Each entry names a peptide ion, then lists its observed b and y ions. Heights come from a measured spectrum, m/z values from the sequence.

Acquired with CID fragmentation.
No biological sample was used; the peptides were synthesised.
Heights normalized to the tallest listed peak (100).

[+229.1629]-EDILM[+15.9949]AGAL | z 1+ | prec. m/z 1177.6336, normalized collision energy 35
359.2128 3 b1
474.2397 39 b2
587.3238 27 b3
700.4079 54 b4
847.4433 42 b5
918.4804 43 b6
975.5018 34 b7
1046.5389 100 b8

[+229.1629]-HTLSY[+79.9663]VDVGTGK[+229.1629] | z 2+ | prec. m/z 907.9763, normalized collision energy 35
367.2291 16 b1
376.2757 58 y1
433.2972 18 y2
468.2768 13 b2
505.7491 6 b6++
534.3448 22 y3
563.2626 14 b7++
574.2835 7 y8++
581.3608 23 b3
591.3663 34 y4
612.7968 4 b8++
617.7996 4 y9++
668.3929 22 b4
674.3416 2 y10++
690.4348 100 y5
691.8314 27 b10++
720.3421 4 b11++
724.8654 2 y11++
805.4617 49 y6
1010.4910 14 b6
1125.5179 74 b7
1147.5598 10 y8
1224.5863 28 b8
1234.5918 26 y9
1281.6078 7 b9
1347.6759 17 y10
1382.6555 6 b10
1439.6769 28 b11
1448.7235 12 y11

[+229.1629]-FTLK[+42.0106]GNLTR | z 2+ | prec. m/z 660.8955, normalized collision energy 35
276.1666 3 y2
377.2386 45 b1
381.2416 9 b4++
389.2507 6 y3
409.7523 4 b5++
466.7738 4 b6++
472.7798 3 y8++
478.2863 30 b2
503.2936 4 y4
523.3158 22 b7++
560.3151 38 y5
573.8397 13 b8++
591.3704 34 b3
730.4206 34 y6
761.4759 53 b4
818.4974 16 b5
843.5047 38 y7
932.5403 40 b6
944.5524 100 y8
1045.6244 29 b7
1146.6720 33 b8

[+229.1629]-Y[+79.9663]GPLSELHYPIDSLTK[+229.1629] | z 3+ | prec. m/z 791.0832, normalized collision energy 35
376.2757 12 y1
473.1999 2 b1
477.3234 11 y2
501.8053 2 y7++
530.2213 1 b2
583.3369 9 y8++
590.4075 13 y3
603.7915 47 b8++
627.2741 5 b3
651.8664 10 y9++
677.4395 30 y4
685.3232 44 b9++
708.4084 8 y10++
733.8495 5 b10++
740.3582 10 b4
772.9297 12 y11++
816.4457 3 y12++
827.3902 1 b5
847.9051 27 b12++
891.4211 2 b13++
905.5505 5 y6
947.9631 2 b14++
950.0249 1 y15++
956.4328 15 b6
998.4869 4 b15++
1002.6033 100 y7
1069.5168 35 b7
1165.6666 14 y8
1206.5758 7 b8
1369.6390 4 b9

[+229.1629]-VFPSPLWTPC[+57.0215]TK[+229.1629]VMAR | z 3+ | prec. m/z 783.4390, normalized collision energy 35
246.1561 1 y2
329.2386 38 b1
377.1966 5 y3
417.2651 1 y5++
467.7889 1 y6++
476.3070 50 b2
547.8043 2 y7++
573.3598 3 b3
596.3306 43 y8++
646.8544 17 y9++
660.3918 35 b4
739.8941 18 y10++
757.4446 2 b5
796.4362 3 y11++
833.5229 5 y5
844.9625 29 y12++
870.5287 64 b6
888.4785 11 y13++
934.5706 6 y6
937.0049 73 y14++
986.5602 10 b13++
1010.5391 62 y15++
1052.0804 8 b14++
1056.6079 15 b7
1087.5990 17 b15++
1094.6012 8 y7
1157.6556 17 b8
1191.6539 100 y8
1292.7017 28 y9
1478.7809 10 y10
1591.8650 2 y11
1688.9177 3 y12
1775.9498 1 y13